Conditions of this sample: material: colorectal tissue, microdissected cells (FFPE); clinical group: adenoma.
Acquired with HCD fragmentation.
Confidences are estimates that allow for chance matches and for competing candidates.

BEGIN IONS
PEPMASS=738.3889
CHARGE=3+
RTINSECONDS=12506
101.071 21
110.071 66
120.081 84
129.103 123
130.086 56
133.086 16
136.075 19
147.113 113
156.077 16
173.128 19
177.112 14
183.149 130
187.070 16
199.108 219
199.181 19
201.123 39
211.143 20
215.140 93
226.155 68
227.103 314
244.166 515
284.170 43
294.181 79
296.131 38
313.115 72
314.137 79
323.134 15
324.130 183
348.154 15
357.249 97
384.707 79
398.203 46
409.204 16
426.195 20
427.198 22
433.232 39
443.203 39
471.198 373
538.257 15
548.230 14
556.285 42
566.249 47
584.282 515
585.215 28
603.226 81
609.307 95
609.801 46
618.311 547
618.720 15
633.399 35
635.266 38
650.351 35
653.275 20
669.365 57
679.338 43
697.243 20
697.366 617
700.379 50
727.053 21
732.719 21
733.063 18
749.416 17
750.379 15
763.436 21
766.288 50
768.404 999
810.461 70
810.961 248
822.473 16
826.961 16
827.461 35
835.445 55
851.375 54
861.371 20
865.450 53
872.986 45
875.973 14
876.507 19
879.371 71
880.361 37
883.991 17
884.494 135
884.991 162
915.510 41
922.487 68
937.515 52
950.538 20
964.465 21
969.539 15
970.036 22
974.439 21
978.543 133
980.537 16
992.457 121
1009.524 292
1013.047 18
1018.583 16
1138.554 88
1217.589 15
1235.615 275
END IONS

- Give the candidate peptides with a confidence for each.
  1. [+42.0106]-SGHFLLAPIPESSSDYLLPK | high

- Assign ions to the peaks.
  imm(H) = 110.071; imm(F) = 120.081; y1-H2O = 129.103; y1-NH3 = 130.086; imm(Y) = 136.075; y1 = 147.113; PI-CO internal = 183.149; b2 = 187.070; PE-CO internal = 199.108; PI internal = 211.143; y2-H2O = 226.155; PE internal = 227.103; y2 = 244.166; PES internal = 314.137; b3 = 324.130; y3 = 357.249; b7++ = 384.707; b8++ = 433.232; a4 = 443.203; b4 = 471.198; a5 = 556.285; b5 = 584.282; PESSSD internal = 603.226; y11-H2O++ = 609.307; y11-NH3++ = 609.801; y11++ = 618.311; y5 = 633.399; b6 = 697.366; precursor-NH3+++ = 732.719; b7 = 768.404; b8 = 865.450; y8 = 922.487; b9 = 978.543; y9 = 1009.524; y10 = 1138.554; y11 = 1235.615

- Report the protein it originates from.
  Ras-like protein family member 11A (RASL11A, Q6T310), residues 7 to 26.

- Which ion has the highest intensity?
  The ion b7 accounts for m/z 768.404: the first 7 residues (SGHFLLA), charge 1+.